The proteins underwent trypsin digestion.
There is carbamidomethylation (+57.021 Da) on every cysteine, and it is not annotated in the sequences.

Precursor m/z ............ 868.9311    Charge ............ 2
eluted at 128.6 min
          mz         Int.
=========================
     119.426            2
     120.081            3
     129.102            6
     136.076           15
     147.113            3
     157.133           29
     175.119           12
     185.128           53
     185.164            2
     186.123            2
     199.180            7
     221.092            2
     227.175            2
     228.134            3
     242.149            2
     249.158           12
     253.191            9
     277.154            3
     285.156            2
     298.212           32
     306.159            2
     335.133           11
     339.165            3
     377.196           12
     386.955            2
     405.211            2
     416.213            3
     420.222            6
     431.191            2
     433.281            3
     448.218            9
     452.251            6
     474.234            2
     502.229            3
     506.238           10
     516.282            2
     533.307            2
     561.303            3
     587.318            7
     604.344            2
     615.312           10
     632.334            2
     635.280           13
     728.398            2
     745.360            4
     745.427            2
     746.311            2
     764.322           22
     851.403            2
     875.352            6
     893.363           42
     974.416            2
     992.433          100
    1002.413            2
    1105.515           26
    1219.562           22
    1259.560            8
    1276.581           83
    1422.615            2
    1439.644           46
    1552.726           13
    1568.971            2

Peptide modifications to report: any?
Negative.

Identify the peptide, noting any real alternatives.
{"ALLYGNIVEEEEAMR": 0.99}

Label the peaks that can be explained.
[(136.076, "imm Y"), (157.133, "a2"), (175.119, "y1"), (185.128, "b2"), (199.180, "int(LL-CO)"), (221.092, "int(YG)"), (227.175, "int(LL)"), (228.134, "int(NI)"), (249.158, "int(LY-CO)"), (277.154, "int(LY)"), (285.156, "int(GNI)"), (298.212, "b3"), (306.159, "y2"), (335.133, "int(YGN)"), (377.196, "y3"), (448.218, "int(LYGN)"), (506.238, "y4"), (604.344, "a6"), (615.312, "b6-NH3"), (632.334, "b6"), (635.280, "y5"), (728.398, "b7-NH3"), (745.427, "b7"), (746.311, "y6-H2O"), (764.322, "y6"), (875.352, "y7-H2O"), (893.363, "y7"), (974.416, "y8-H2O"), (992.433, "y8"), (1105.515, "y9"), (1219.562, "y10"), (1259.560, "y11-NH3"), (1276.581, "y11"), (1422.615, "y12-NH3"), (1439.644, "y12"), (1552.726, "y13")]

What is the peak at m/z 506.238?
You are looking at y4 at m/z 506.238, which corresponds to the last 4 residues (EAMR), charge 1+.

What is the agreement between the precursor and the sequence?
The calculated value is m/z 868.9298, and the resulting error is +1.5 ppm.

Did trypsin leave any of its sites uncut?
No missed sites.

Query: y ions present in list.
y1, y2, y3, y4, y5, y6, y7, y8, y9, y10, y11, y12 and y13.